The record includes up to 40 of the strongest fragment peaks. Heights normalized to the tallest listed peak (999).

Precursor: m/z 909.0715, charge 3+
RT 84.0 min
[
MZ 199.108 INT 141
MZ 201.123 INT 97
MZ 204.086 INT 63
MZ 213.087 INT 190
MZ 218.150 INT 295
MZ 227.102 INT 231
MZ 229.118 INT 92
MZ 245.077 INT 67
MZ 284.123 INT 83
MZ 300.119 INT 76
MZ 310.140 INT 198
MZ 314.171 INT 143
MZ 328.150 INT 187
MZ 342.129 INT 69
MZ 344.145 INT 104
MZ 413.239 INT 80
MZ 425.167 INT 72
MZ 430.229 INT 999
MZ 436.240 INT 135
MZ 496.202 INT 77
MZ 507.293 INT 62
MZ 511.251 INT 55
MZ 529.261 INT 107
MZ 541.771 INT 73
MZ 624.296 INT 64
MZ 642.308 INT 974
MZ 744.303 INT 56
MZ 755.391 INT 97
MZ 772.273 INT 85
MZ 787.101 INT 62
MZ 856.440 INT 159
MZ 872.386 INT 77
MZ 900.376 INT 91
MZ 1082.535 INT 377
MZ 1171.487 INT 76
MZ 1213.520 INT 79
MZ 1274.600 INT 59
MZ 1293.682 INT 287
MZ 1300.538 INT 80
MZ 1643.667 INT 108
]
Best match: IDDPSDTKPEDWDEPETIPDPDAK [very likely, 90%]
Mods: none
Monoisotopic mass: 2724.1926 Da
Mass error: +0.0 ppm
Explained intensity: 80%
Bond coverage: 10 of 23
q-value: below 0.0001
Order not fixed by the main ion series: I1-D2, P4-T7, K8-D11, W12-E14, P15-E16, P19-D20, P21-D22, A23-K24
Annotated peaks: 199.108 internal PE-28; 201.123 a2; 213.087 internal DP; 218.150 y2; 227.102 internal PE; 229.118 b2; 245.077 internal ED; 284.123 internal PDA; 300.119 internal DPS; 310.140 internal PDP; 328.150 internal PET; 342.129 internal PED; 344.145 b3; 425.167 internal PDPD; 430.229 y4; 496.202 internal PDPDA; 529.261 internal PSDTK; 541.771 y10^2; 624.296 y6-18; 642.308 y6; 744.303 b7; 755.391 y7; 772.273 internal PEDWDE; 856.440 y8; 1082.535 y10; 1213.520 b11; 1643.667 b14

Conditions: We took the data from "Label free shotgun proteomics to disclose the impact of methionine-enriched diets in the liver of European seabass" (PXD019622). Taxonomy: Dicentrarchus labrax. Recorded for this sample: material: liver; time: 85 days of feeding. Protease for the digest: trypsin. Tandem mass spectra were obtained on Q Exactive.